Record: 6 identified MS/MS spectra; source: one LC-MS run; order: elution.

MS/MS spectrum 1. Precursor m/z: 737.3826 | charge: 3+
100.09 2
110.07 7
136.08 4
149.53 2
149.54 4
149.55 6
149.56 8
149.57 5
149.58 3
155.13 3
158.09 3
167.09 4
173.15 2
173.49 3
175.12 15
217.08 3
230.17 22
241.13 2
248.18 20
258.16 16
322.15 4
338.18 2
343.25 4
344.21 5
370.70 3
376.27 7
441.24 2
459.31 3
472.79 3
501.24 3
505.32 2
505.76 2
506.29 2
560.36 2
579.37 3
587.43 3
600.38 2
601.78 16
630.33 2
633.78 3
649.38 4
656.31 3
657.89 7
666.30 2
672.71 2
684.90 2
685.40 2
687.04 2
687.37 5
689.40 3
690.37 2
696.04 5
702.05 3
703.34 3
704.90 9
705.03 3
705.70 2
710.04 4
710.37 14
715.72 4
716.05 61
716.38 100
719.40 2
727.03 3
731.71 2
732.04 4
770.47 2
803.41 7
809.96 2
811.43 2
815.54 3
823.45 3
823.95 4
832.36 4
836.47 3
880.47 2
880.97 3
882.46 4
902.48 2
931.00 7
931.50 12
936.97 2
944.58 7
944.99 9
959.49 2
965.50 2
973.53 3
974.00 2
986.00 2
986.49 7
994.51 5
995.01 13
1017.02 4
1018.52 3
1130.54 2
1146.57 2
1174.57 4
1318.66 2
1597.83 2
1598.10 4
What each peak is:
158.09 y_1-NH3
175.12 y_1
230.17 tag ion
258.16 y_2-CH4SO
322.15 y_2
472.79 b_4^2+
501.24 y_4-CH4SO
587.43 b_1
600.38 b_6^2+
601.78 y_10-CH4SO^2+
633.78 y_10^2+
649.38 b_7-NH3^2+
657.89 b_7^2+
684.90 b_8-NH3^2+
685.40 b_8-NH3^2+ isotope
716.05 p-CH4SO^3+
716.38 p-CH4SO^3+ isotope
815.54 b_3
823.45 b_10^2+
823.95 b_10^2+ isotope
832.36 y_7-CH4SO
880.47 b_11^2+
880.97 b_11^2+ isotope
944.58 b_4
944.99 b_12^2+
1018.52 b_13^2+
Leading candidate: (tmt)-K(tmt)VEEVRDAMENEM(ox)R
Confidence: good, 90%
Error: +1.0 ppm | Matched intensity: 51% | Neutral mass: 2209.126 Da

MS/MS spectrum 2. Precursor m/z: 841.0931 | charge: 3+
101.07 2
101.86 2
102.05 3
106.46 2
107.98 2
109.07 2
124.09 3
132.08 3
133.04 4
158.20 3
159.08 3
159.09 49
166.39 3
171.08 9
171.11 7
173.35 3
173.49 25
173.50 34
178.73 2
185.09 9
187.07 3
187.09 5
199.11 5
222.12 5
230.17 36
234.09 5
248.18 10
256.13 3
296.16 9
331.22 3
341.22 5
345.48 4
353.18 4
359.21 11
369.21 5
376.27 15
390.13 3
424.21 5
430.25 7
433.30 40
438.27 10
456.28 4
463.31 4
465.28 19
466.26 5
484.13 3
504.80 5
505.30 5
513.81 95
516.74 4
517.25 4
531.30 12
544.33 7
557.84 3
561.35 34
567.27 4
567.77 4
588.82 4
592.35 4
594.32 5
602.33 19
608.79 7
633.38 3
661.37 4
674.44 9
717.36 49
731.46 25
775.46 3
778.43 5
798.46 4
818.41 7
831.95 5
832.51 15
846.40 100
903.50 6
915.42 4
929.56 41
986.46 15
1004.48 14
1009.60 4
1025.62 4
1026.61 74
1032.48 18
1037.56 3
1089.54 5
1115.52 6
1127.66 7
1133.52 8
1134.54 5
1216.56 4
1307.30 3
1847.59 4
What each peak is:
101.07 imm(Q)
102.05 imm(E)
133.04 imm(C(cam))
159.08 int TG
159.09 imm(W)
171.11 int GL
187.07 int AD
199.11 int TP
230.17 tag ion
256.13 int PTG
296.16 int TPP
331.22 a_1
353.18 int PPTG
359.21 b_1
369.21 int PTGL
376.27 y_1
430.25 b_2
433.30 y_2
456.28 y_7-H2O^2+
465.28 y_7^2+
466.26 int PPTGL
504.80 y_8-H2O^2+
505.30 y_8-NH3^2+
513.81 y_8^2+
531.30 b_3
544.33 y_3-NH3
561.35 y_3
594.32 int PPTGLQ
602.33 b_4
674.44 y_4
717.36 b_5
731.46 y_5
818.41 a_6
832.51 y_6
846.40 b_6
929.56 y_7
1004.48 a_7
1026.61 y_8
1032.48 b_7
1115.52 b_8-H2O
1127.66 y_9
1133.52 b_8
1216.56 b_9-H2O
Leading candidate: (tmt)-EATADEWTTC(cam)TPPTGLQGK(tmt)
Confidence: firm, 99%
Error: +0.1 ppm | Matched intensity: 75% | Neutral mass: 2520.257 Da
Apparently also in the isolation window: (tmt)-SSSGLLEWESK(tmt) [z=2] - y_2 463.31, y_3 592.35, b_5 661.37, y_4 778.43, b_7 903.50

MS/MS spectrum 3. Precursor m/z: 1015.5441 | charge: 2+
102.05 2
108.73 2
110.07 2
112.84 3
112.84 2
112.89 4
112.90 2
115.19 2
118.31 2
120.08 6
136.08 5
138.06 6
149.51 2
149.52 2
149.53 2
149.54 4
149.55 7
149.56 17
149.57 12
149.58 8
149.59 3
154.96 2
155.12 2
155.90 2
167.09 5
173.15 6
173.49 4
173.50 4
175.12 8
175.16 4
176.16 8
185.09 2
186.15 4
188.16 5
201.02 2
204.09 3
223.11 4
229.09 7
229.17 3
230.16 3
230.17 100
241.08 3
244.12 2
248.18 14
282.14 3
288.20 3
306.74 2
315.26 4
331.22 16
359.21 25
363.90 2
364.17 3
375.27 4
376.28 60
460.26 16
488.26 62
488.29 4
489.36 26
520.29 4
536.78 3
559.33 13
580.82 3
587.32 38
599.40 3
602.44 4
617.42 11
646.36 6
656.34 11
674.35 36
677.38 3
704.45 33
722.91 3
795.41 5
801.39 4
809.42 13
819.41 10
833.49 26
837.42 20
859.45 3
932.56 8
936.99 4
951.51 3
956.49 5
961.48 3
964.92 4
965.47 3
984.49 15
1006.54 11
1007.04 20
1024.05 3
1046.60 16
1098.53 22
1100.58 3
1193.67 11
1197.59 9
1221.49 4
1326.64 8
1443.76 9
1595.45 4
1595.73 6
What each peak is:
102.05 imm(E)
120.08 imm(F)
136.08 imm(Y)
230.17 tag ion
331.22 a_1
359.21 b_1
376.28 y_1
460.26 a_2
488.26 b_2
489.36 y_2
559.33 a_3
587.32 b_3
599.40 y_3-H2O
617.42 y_3
646.36 a_4
656.34 b_4-H2O
674.35 b_4
704.45 y_4
809.42 a_5
819.41 b_5-H2O
833.49 y_5
837.42 b_5
932.56 y_6
956.49 a_6
984.49 b_6
1006.54 p-H2O^2+
1007.04 p-NH3^2+
1046.60 y_7
1098.53 b_7
1193.67 y_8
1197.59 b_8
1326.64 b_9
1443.76 y_10
Leading candidate: (tmt)-EEVSYFNVESQLK(tmt)
Confidence: firm, 99%
Error: -1.8 ppm | Matched intensity: 71% | Neutral mass: 2029.074 Da

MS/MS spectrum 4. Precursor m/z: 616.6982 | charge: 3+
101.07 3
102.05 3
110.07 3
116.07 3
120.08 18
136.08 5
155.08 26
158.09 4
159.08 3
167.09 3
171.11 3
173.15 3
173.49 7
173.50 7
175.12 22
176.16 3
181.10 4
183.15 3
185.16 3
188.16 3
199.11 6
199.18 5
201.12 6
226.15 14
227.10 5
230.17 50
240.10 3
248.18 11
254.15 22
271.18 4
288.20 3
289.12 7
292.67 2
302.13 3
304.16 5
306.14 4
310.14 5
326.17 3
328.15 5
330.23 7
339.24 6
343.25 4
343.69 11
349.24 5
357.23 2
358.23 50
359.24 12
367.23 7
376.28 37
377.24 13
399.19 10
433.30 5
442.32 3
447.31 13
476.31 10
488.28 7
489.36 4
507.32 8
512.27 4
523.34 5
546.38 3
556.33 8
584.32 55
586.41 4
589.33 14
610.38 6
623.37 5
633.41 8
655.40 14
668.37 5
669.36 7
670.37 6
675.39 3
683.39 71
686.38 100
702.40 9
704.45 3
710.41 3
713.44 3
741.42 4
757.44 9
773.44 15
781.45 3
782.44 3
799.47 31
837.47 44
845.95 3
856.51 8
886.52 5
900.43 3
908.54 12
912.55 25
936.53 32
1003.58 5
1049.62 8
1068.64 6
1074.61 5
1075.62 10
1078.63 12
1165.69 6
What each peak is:
101.07 imm(Q)
102.05 imm(E)
155.08 int PG
158.09 y_1-NH3
171.11 int PT-CO
175.12 y_1
181.10 int PT-H2O
199.11 int PT
227.10 int PE
230.17 tag ion
254.15 int VPG
271.18 y_2-NH3
288.20 y_2
302.13 int TEA
310.14 int PTE-H2O
326.17 int PEV
328.15 int PTE
330.23 a_1
343.69 y_6^2+
358.23 b_1
359.24 y_3
367.23 int PGVI
399.19 int PTEA
488.28 y_4
512.27 int PTEAL
556.33 a_3
584.32 b_3
589.33 y_5
655.40 a_4
668.37 y_6-H2O
669.36 y_6-NH3
683.39 b_4
686.38 y_6
782.44 y_7-NH3
799.47 y_7
837.47 b_6
908.54 a_7
912.55 y_8
936.53 b_7
1049.62 b_8
1068.64 y_10
1165.69 y_11
Leading candidate: (tmt)-QPEVPGVILPTEALR
Confidence: firm, 99%
Error: +0.4 ppm | Matched intensity: 66% | Neutral mass: 1847.073 Da

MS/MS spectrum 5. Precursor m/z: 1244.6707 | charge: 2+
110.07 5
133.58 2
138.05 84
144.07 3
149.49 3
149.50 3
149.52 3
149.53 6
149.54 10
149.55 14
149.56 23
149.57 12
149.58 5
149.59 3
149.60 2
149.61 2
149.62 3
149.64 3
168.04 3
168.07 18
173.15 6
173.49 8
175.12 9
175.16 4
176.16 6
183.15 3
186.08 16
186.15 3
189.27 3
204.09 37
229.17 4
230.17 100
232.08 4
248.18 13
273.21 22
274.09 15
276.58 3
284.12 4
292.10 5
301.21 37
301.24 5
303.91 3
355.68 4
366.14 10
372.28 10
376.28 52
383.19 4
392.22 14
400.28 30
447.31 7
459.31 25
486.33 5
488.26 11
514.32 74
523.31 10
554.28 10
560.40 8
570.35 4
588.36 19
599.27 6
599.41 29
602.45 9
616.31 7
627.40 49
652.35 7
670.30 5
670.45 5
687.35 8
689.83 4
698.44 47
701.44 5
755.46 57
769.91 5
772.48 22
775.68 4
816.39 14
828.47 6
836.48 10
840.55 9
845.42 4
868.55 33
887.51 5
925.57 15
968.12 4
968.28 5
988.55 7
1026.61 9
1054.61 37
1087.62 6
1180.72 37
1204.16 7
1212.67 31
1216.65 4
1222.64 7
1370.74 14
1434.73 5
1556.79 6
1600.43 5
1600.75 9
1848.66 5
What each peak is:
230.17 tag ion
273.21 a_1
284.12 int GEP
301.21 b_1
372.28 a_2
376.28 y_1
383.19 int PGEV
400.28 b_2
459.31 y_2-CH4SO
486.33 a_3
514.32 b_3
523.31 y_2
588.36 y_3-CH4SO
599.27 int PGEVTD
599.41 a_4
627.40 b_4
652.35 y_3
670.45 a_5
698.44 b_5
701.44 y_4-CH4SO
755.46 b_6
772.48 y_5-CH4SO
836.48 y_5
840.55 a_7
868.55 b_7
887.51 y_6-CH4SO
925.57 b_8
988.55 y_7-CH4SO
1026.61 a_9
1054.61 b_9
1087.62 y_8-CH4SO
1212.67 p-CH4SO^2+
1370.74 y_11-CH4SO
1434.73 y_11
1556.79 y_13-CH4SO
Leading candidate: (tmt)-AVNIAGIGEPGEVTDAIEM(ox)K(tmt)
Confidence: firm, 99%
Error: -1.1 ppm | Matched intensity: 59% | Neutral mass: 2487.327 Da

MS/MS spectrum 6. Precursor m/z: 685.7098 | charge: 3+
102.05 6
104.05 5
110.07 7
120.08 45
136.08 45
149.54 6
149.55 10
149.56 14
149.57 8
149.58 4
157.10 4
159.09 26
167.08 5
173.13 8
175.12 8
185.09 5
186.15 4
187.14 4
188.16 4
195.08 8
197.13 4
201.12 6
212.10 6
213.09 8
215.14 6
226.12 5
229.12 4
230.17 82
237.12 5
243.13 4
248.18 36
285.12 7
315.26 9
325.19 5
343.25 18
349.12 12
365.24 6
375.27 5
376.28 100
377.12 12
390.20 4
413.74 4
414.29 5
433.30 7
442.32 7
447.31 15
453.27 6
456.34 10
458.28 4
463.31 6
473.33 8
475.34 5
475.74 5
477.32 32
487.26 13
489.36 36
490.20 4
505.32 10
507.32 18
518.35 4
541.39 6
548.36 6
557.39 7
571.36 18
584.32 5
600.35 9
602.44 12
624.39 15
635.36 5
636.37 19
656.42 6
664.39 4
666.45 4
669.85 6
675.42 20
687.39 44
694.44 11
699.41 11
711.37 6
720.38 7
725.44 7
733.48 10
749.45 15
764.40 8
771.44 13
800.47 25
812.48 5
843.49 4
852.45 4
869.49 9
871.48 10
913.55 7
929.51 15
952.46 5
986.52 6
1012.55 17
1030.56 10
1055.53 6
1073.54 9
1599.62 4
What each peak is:
120.08 imm(F)
159.09 imm(W)
230.17 tag ion
315.26 a_1
343.25 b_1
376.28 y_1
456.34 b_2
477.32 y_2
571.36 b_3
624.39 y_3
725.44 y_4
812.48 y_5
843.49 a_5
869.49 y_6
871.48 b_5
986.52 b_6
1055.53 b_7-H2O
1073.54 b_7
Leading candidate: (tmt)-LLDNWDSLGSTFTK(tmt)
Confidence: firm, 99%
Error: -0.7 ppm | Matched intensity: 35% | Neutral mass: 2054.108 Da

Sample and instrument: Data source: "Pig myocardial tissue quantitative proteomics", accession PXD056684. This sample is of Sus scrofa domesticus origin. The study asks how low cumulative doses of doxorubicin affect the myocardium of pigs with pre-existing left ventricular pressure overload from aortic banding. Sixteen pigs were split into control, doxorubicin, banding and banding plus doxorubicin groups, and the heart tissue was analysed by TMT10plex quantitative proteomics, with groups mixed within each multiplex run. The sample: strain: Large White; material: myocardial tissue. Proteins were digested with trypsin. Measured on Orbitrap Fusion (HCD).